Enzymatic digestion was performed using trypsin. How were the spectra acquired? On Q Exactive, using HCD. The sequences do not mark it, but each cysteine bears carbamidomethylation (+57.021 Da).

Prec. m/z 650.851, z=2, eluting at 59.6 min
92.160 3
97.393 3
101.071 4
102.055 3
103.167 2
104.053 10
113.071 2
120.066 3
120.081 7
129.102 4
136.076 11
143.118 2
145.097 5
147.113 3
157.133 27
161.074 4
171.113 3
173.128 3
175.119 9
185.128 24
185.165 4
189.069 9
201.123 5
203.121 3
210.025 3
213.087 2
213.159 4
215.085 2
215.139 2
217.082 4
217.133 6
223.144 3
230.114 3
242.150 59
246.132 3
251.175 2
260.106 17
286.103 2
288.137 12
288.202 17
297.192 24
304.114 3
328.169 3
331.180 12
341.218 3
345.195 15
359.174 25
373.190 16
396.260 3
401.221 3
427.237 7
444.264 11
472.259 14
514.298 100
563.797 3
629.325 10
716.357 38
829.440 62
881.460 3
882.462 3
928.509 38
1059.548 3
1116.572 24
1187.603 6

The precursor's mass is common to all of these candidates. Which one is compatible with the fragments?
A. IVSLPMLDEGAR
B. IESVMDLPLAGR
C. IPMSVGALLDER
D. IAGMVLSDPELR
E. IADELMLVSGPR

Option: D; peptide: IAGMVLSDPELR.

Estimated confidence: confident
Peaks accounted for: [(102.055, "immonium E"), (104.053, "immonium M"), (157.133, "a2"), (161.074, "internal GM-CO"), (173.128, "internal LS-CO"), (175.119, "y1"), (185.128, "b2"), (185.165, "internal VL-CO"), (189.069, "internal GM"), (201.123, "internal LS"), (213.087, "internal DP"), (213.159, "internal VL"), (242.150, "b3"), (260.106, "internal AGM"), (288.137, "internal GMV"), (288.202, "y2"), (345.195, "a4"), (359.174, "internal AGMV"), (373.190, "b4"), (401.221, "internal GMVL"), (444.264, "a5"), (472.259, "b5"), (514.298, "y4"), (629.325, "y5"), (716.357, "y6"), (829.440, "y7"), (928.509, "y8"), (1059.548, "y9"), (1116.572, "y10"), (1187.603, "y11")]